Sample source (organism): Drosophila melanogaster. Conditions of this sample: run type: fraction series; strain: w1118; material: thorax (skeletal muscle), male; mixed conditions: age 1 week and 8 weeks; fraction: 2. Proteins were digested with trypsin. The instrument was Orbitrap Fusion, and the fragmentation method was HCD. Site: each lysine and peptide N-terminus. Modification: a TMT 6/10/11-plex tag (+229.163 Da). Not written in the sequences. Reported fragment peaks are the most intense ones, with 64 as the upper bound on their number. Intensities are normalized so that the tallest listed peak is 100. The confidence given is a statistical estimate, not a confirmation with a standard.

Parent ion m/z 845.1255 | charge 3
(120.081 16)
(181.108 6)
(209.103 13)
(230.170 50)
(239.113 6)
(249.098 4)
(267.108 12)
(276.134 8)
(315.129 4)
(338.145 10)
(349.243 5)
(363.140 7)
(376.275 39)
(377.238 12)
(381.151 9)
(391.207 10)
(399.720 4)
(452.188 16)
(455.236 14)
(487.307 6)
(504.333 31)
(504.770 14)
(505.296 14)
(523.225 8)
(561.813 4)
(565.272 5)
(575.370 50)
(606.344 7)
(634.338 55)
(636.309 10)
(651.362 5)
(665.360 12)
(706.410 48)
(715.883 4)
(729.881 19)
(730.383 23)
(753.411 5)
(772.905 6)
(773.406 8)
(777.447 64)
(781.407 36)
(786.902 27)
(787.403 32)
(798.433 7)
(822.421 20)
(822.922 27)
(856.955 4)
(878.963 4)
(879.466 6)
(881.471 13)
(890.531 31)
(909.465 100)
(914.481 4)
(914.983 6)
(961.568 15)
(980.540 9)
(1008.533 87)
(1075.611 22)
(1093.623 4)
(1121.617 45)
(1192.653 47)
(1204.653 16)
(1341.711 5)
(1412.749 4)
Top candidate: FQEFQVIAHENALAMAQK
Estimated probability: 99%
PTMs: only the fixed ones; Elemental formula: C109[13C]8H183N27[15N]2O31S; Error: -0.7 ppm; From protein: Mitochondrial import inner membrane translocase subunit Tim9 (Tim9a, Q9VYD7); Location: 74-91; Species: Drosophila melanogaster; Order not fixed by the main ion series: none
Fragment matches: 376.275 y1 | 504.333 y2 | 575.370 y3 | 706.410 y4 | 777.447 y5 | 890.531 y6 | 961.568 y7 | 1075.611 y8 | 1204.653 y9 | 1341.711 y10 | 1412.749 y11 | 377.238 b1 | 505.296 b2 | 634.338 b3 | 781.407 b4 | 909.465 b5 | 1008.533 b6 | 1121.617 b7 | 1192.653 b8 | 665.360 b9^2 | 729.881 b10^2 | 786.902 b11^2 | 822.421 b12^2 | 878.963 b13^2 | 914.481 b14^2 | 487.307 y2-NH3 | 349.243 a1 | 606.344 a3 | 753.411 a4 | 881.471 a5 | 980.540 a6 | 1093.623 a7 | 181.108 internal-AH-CO | 209.103 internal-AH | 239.113 internal-HE-CO | 249.098 internal-HE-H2O | 267.108 internal-HE | 276.134 internal-FQ | 315.129 internal-ENA | 338.145 internal-AHE | 363.140 internal-HEN-H2O | 381.151 internal-HEN | 452.188 internal-AHEN | 120.081 imm. F | 230.170 whole tag | 730.383 b10^2 M+1 | 787.403 b11^2 M+1 | 822.922 b12^2 M+1 | 879.466 b13^2 M+1 | 914.983 b14^2 M+1